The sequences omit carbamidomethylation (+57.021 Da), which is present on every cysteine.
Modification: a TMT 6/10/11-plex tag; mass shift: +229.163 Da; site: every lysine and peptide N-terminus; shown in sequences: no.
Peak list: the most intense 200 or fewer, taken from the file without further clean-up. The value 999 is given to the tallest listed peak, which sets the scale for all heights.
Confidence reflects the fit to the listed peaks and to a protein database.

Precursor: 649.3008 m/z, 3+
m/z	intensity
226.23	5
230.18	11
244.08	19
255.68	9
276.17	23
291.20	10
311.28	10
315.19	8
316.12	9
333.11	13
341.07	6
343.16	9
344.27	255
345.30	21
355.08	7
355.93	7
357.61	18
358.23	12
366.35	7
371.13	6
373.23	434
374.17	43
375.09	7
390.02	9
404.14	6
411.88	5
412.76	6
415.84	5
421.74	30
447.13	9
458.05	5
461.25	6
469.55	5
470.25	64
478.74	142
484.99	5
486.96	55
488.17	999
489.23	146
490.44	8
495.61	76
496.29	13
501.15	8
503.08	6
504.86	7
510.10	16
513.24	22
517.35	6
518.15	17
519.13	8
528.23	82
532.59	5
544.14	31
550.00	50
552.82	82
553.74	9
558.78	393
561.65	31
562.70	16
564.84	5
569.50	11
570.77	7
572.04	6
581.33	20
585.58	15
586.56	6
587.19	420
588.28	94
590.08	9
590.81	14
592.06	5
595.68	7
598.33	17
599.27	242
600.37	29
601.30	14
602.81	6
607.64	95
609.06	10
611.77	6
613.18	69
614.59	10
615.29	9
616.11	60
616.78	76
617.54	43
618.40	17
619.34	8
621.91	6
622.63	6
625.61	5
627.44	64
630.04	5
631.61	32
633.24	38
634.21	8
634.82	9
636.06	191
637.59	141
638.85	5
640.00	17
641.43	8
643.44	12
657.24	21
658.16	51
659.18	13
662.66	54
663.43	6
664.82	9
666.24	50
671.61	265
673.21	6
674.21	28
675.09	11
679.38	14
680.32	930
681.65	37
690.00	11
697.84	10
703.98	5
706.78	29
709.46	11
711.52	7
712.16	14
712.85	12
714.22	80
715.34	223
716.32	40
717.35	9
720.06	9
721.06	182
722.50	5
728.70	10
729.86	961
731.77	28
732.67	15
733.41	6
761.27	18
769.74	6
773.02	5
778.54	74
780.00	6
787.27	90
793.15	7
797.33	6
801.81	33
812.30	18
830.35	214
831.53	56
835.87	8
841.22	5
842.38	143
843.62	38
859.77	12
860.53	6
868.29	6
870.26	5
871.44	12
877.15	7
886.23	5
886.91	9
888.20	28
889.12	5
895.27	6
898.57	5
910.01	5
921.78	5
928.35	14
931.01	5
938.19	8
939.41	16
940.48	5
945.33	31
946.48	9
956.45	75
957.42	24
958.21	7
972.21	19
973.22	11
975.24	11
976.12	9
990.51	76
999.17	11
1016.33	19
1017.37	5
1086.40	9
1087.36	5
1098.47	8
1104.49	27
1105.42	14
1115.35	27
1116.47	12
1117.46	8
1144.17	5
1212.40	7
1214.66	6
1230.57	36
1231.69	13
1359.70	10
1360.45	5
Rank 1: NPSADQNCDGAVDPTR
Assignment confidence: near certain, 99%
Mods: only the fixed ones
Formula: C74[13C]4H125N24[15N]O31S
Calculated monoisotopic mass: 1944.8799 Da
Mass error: +0.4 ppm
Share of listed intensity explained: 69%
Bonds covered: 13 of 15
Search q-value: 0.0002
Protein match: CUB domain-containing protein (PAPYR_1095, A0ABQ8UVL7)
Residues: 474-489
Taxon: Paratrimastix pyriformis
Residues whose order the peaks leave open: P2-S3, T15-R16
Annotation: 276.17 y2; 344.27 b1; 373.23 y3; 374.17 y3 iso1; 470.25 y4-H2O; 478.74 b7^2; 488.17 y4; 489.23 y4 iso1; 495.61 y9^2; 528.23 b3; 552.82 y10^2; 558.78 b8^2; 587.19 y5; 588.28 y5 iso1; 599.27 b4; 600.37 b4 iso1; 658.16 y6; 659.18 y6 iso1; 674.21 y12^2; 680.32 b11^2; 714.22 b5; 715.34 y7; 716.32 y7 iso1; 721.06 b12-H2O^2; 729.86 b12^2; 787.27 b13^2; 801.81 y15^2; 830.35 y8; 831.53 y8 iso1; 842.38 b6; 956.45 b7; 957.42 b7 iso1; 990.51 y9; 1104.49 y10; 1105.42 y10 iso1

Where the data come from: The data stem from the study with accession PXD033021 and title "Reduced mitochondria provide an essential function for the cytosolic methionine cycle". Taxon: Paratrimastix pyriformis. Enzymatic digestion was performed using trypsin. The mass spectrometer used was Orbitrap Fusion, with CID as the fragmentation method. MS2 resolution: low (0.5 m/z tolerance).